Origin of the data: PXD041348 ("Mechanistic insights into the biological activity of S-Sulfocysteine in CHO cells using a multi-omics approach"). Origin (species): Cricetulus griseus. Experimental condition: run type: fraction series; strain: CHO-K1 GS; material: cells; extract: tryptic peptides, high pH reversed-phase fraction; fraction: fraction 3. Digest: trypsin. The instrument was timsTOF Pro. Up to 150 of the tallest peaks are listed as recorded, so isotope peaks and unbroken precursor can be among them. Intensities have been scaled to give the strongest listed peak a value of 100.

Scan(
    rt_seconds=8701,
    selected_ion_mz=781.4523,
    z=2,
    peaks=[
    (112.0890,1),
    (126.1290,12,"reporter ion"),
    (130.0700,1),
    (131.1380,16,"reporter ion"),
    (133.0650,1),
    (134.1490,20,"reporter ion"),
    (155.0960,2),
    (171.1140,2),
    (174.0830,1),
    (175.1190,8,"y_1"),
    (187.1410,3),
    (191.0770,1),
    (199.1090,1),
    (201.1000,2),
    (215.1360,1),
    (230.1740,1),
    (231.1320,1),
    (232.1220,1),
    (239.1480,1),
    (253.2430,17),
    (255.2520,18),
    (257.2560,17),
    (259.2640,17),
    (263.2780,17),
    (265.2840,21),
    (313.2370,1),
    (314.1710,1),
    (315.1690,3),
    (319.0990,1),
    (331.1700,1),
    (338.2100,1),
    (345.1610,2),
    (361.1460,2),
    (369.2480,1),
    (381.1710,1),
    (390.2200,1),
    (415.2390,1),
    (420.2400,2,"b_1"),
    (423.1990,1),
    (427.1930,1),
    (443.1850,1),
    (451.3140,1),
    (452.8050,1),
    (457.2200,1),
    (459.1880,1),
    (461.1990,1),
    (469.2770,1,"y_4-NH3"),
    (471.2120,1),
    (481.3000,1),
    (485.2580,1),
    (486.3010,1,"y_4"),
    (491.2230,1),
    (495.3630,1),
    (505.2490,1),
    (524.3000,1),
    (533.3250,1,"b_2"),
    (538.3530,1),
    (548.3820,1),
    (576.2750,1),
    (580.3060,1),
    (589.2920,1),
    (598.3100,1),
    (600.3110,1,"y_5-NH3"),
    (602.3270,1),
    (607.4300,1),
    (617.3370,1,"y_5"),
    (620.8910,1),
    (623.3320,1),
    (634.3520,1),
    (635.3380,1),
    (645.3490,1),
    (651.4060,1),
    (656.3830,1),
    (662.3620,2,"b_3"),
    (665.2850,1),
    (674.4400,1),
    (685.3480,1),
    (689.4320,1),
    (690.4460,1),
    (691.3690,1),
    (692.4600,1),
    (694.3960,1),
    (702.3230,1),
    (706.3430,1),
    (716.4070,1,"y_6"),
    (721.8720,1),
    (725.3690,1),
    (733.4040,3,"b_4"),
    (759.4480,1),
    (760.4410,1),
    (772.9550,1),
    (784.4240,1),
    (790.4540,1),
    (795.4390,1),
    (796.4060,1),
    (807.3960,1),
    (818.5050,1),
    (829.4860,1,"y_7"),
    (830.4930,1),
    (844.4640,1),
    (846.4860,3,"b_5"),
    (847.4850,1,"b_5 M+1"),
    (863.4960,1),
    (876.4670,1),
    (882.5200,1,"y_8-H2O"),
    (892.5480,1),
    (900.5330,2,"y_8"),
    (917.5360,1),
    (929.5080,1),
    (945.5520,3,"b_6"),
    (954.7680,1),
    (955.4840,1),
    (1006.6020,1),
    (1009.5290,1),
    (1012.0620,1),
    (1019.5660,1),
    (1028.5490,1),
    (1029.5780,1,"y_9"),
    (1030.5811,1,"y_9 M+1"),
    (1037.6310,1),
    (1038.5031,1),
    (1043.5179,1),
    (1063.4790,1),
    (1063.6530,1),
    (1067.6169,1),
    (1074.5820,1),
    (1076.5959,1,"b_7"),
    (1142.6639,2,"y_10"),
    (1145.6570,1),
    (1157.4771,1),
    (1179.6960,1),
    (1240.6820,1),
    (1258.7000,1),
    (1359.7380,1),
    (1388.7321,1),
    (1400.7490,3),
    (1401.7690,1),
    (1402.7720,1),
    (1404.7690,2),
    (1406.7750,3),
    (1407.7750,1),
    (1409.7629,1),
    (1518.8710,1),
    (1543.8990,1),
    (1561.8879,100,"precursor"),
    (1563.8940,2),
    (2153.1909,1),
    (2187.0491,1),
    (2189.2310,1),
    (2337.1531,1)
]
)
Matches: {"[TMTpro]-DLEALVMPTLR": "probable"}
Modified residues: a TMTpro tag on the N-terminus
Calculated monoisotopic mass: 1560.8870 Da
Precursor error: +1.9 ppm
Explained intensity: 50%
Backbone bonds with an ion: 8 of 10
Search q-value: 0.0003
Measured neutral mass: 1560.890 Da
Cleavage: one end was not made by the enzyme
Order not fixed by the main ion series: P8-L10